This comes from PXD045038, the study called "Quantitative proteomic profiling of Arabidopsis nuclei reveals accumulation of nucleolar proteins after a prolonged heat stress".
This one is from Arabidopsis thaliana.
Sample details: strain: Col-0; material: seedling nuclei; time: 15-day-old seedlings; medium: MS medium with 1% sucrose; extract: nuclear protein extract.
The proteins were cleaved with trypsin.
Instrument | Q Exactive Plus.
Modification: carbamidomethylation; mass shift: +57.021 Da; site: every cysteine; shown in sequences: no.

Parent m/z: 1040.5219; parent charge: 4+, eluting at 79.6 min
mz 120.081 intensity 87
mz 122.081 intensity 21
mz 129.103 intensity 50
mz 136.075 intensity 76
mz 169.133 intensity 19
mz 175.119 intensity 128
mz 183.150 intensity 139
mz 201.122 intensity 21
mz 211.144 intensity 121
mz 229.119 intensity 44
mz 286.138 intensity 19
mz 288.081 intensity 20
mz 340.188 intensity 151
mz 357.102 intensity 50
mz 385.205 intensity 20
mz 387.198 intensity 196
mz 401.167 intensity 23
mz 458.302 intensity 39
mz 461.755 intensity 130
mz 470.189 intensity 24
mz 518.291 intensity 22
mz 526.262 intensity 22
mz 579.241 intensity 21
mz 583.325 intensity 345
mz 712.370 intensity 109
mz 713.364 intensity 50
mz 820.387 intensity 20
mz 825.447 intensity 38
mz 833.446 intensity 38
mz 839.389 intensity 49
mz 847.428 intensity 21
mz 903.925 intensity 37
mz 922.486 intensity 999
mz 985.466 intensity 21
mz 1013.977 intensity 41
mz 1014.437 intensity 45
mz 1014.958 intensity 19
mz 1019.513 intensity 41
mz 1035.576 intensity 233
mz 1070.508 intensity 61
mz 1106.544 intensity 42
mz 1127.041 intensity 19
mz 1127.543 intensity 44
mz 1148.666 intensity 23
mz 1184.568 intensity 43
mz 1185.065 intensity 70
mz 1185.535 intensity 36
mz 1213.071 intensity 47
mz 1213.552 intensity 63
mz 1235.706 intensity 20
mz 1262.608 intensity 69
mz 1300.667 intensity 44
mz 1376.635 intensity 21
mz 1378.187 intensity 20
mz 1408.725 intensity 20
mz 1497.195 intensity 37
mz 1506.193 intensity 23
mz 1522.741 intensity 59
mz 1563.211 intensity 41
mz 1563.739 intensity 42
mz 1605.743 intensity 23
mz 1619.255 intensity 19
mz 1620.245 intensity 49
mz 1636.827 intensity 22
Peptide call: DIDRDRYM[Oxidation]SPIEAVEYGLIDGVIDGDSIIPLEPVPDR (prob. 99%)
Mods: oxidation on M8; Calculated mass: 4158.0467 Da; Order taken from the database: D1-I2, D3-V14, I23-D24, G25-D26, P33-V34, P35-D36
Explained peaks: 136.075 immonium Y; 175.119 y1; 183.150 internal-PI-CO; 201.122 a2; 211.144 internal-PI; 229.119 b2; 286.138 internal-IDG; 288.081 internal-DGD; 340.188 internal-PIE; 387.198 y3; 401.167 internal-IDGD; 461.755 y8++; 518.291 y9++; 583.325 y5; 712.370 y6; 825.447 y7; 839.389 b14++; 903.925 b15++; 922.486 y8; 985.466 b16++; 1013.977 b17++; 1035.576 y9; 1070.508 b18++; 1127.041 b19++; 1127.543 b19++ isotope; 1148.666 y10; 1184.568 b20++; 1185.065 b20++ isotope; 1213.071 b21++; 1235.706 y11; 1262.608 b22++; 1376.635 b24++; 1497.195 b27-H2O++; 1506.193 b27++; 1619.255 b29++